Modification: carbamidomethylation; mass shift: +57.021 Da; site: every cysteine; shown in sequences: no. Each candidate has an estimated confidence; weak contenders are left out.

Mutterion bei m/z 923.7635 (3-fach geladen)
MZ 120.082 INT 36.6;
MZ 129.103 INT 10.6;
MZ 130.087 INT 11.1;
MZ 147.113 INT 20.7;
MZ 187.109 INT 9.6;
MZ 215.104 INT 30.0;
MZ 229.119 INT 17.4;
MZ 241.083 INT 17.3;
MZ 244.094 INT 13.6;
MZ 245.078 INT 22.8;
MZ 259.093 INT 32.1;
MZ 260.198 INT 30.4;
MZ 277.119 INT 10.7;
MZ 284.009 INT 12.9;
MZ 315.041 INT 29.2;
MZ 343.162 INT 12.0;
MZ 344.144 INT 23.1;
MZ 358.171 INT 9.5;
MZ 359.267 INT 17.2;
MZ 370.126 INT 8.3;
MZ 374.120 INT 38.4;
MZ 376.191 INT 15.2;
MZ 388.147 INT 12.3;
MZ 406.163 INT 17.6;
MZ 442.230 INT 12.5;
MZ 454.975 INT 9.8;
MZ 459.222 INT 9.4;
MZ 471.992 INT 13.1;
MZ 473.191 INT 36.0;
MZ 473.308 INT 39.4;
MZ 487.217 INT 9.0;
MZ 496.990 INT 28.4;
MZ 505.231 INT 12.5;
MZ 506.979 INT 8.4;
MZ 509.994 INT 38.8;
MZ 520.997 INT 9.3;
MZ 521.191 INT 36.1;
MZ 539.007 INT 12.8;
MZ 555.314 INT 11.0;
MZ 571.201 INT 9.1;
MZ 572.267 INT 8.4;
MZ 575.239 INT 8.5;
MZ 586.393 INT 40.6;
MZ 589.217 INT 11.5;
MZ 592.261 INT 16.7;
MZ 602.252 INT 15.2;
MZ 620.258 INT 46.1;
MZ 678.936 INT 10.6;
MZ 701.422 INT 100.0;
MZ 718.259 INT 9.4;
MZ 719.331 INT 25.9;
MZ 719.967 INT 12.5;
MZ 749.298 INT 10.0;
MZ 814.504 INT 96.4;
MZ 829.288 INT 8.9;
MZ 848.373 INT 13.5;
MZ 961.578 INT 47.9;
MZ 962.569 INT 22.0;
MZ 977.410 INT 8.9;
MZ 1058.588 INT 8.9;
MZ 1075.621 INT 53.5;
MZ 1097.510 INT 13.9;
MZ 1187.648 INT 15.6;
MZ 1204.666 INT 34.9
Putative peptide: VDEEFVEEETDNEENFIDLNVLK
Probability: 99%
Formula: C120H181N27O48
Precursor mass error: +4.8 ppm
Explained intensity: 75%
Bond coverage: 17 of 22
From protein: Intraflagellar transport protein 57 homolog (IFT57, Q9NWB7)
Position in protein: 190-212
Species: Homo sapiens
Identified fragments: 120.082: imm(F), 129.103: y1-H2O, 130.087: y1-NH3, 147.113: y1, 187.109: a2, 215.104: b2, 229.119: int(VE), 241.083: int(EE-H2O), 244.094: int(NE), 245.078: int(DE), 259.093: int(EE), 260.198: y2, 277.119: int(EF), 343.162: int(DLN), 344.144: b3, 359.267: y3, 374.120: int(DEE), 376.191: int(EFV), 406.163: int(EEF), 442.230: int(DLNV), 473.191: b4, 473.308: y4, 505.231: int(EEFV), 521.191: int(DEEF), 586.393: y5, 592.261: a5, 602.252: b5-H2O, 620.258: b5, 701.422: y6, 719.331: b6, 814.504: y7, 848.373: b7, 961.578: y8, 977.410: b8, 1058.588: y9-NH3, 1075.621: y9, 1187.648: y10-NH3, 1204.666: y10

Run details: Organism(s): Homo sapiens. Proteins were digested with trypsin. Fragmented by HCD.